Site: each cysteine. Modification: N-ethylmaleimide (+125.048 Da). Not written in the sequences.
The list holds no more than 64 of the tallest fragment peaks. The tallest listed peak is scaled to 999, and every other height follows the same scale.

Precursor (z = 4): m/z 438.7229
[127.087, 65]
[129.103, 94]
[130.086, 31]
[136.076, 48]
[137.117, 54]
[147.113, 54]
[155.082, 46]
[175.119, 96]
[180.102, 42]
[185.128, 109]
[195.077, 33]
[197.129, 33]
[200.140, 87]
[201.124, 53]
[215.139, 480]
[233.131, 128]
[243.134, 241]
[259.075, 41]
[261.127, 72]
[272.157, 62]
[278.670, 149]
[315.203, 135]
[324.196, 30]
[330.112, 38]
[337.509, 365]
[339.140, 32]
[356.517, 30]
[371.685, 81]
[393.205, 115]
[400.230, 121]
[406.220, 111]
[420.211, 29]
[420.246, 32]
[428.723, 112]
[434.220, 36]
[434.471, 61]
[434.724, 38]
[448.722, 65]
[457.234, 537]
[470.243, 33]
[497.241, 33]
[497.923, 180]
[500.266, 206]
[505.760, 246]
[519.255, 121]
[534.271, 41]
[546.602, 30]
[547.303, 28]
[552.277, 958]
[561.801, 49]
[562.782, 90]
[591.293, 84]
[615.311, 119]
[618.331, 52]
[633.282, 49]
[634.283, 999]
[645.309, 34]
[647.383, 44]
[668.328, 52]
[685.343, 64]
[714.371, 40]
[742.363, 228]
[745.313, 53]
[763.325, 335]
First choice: PYRGPGGGPGAGGDRPQR
Confidence: 99%
Elemental formula: C73H114N28O23
Theoretical neutral mass: 1750.8612 Da
Precursor error: +0.8 ppm
From protein: LD07162p (vig, Q9V426)
Location: 190-207
Organism: Drosophila melanogaster
Precursor neutral mass: 1750.862 Da
Residues the ladder does not order: G4-P5, G12-D14, P16-Q17
Identified fragments: 127.087: int GP-CO, 136.076: imm Y, 155.082: int GP, 175.119: y1, 233.131: a2, 261.127: b2, 278.670: y4²⁺, 337.509: y10³⁺, 356.517: y11³⁺, 371.685: b8²⁺, 393.205: y7²⁺, 400.230: y3, 420.211: b9²⁺, 428.723: y8²⁺, 434.220: precursor-H2O⁴⁺, 434.471: precursor-H2O⁴⁺ M+1, 434.724: precursor-H2O⁴⁺ M+2, 448.722: b10²⁺, 457.234: y9²⁺, 497.923: y16³⁺, 505.760: y10²⁺, 534.271: y11²⁺, 552.277: y17³⁺, 562.782: y12²⁺, 591.293: y13²⁺, 668.328: y15²⁺, 685.343: b7, 714.371: a8, 742.363: b8

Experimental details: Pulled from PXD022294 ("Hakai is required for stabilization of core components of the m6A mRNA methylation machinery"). The material is from Drosophila melanogaster. Conditions of this sample: strain: S2R+; material: cells; silac mix: Hakai knockdown (heavy) vs lacZ control knockdown (light), forward. Digestion of the proteins employed trypsin. Fragment spectra were generated by HCD and measured on Q Exactive Plus.